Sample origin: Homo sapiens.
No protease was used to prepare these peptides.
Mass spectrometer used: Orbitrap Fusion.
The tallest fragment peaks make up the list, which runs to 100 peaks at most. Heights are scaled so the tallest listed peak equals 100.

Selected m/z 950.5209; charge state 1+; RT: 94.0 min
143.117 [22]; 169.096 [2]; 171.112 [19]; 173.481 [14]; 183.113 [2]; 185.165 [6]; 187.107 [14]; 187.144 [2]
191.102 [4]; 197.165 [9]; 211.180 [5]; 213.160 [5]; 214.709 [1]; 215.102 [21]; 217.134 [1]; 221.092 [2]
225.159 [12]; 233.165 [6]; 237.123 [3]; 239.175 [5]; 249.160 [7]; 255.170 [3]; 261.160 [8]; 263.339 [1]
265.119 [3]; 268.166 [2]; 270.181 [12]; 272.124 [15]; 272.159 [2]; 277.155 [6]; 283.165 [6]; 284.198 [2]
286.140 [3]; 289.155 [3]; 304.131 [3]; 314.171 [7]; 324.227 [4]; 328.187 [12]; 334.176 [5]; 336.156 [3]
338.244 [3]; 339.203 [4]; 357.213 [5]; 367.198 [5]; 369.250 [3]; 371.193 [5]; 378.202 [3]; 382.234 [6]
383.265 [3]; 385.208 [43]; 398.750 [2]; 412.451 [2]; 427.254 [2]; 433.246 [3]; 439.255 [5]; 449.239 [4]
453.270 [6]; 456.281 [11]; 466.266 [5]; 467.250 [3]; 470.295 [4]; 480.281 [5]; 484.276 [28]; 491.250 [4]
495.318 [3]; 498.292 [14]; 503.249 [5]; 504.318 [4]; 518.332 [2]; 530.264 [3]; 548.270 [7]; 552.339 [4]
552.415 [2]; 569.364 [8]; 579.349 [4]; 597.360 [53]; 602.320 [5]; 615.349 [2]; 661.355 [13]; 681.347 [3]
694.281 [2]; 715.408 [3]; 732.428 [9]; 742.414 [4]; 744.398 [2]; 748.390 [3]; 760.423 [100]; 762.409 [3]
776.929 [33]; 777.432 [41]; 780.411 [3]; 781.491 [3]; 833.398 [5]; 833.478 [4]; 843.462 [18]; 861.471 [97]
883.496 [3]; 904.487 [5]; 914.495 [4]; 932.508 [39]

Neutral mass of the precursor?
A neutral mass of 949.514 Da follows from (m/z − 1.00728) × 1.

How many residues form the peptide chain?
9 residues in total.

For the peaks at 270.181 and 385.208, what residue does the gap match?
Gap: 115.027 | Match: aspartate (D) | Residue mass: 115.027

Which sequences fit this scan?
- GLVDVLYTA, 99%

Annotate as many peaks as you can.
a2+ (143.117); b2+ (171.112); int. LV-CO (185.165); int. VD-CO (187.107); y2+ (191.102); int. LV (213.160); int. VD (215.102); int. YT-CO (237.123); int. LY-CO (249.160); int. YT (265.119); b3+ (270.181); int. LY (277.155); int. VDV (314.171); int. LVD (328.187); y3-H2O+ (336.156); a4+ (357.213); b4-H2O+ (367.198); int. LYT (378.202); b4+ (385.208); int. LVDV (427.254); y4-H2O+ (449.239); a5+ (456.281); b5-H2O+ (466.266); y4+ (467.250); b5+ (484.276); int. DVLY (491.250); a6+ (569.364); b6-H2O+ (579.349); b6+ (597.360); y6+ (681.347); a7+ (732.428); b7-H2O+ (742.414); b7+ (760.423); y7-H2O+ (762.409); y7+ (780.411); a8+ (833.478); b8-H2O+ (843.462); b8+ (861.471); p-H2O+ (932.508)

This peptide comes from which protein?
Granule associated Rac and RHOG effector protein 1 (GARRE1, O15063), residues 477 to 485.

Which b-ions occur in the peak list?
b2, b3, b4, b5, b6, b7 and b8.

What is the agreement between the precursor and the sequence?
That is an error of +1.7 ppm, since the calculated m/z is 950.5193.

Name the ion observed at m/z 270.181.
At m/z 270.181 the ion is b3+, which denotes the first 3 residues (GLV), charge 1+.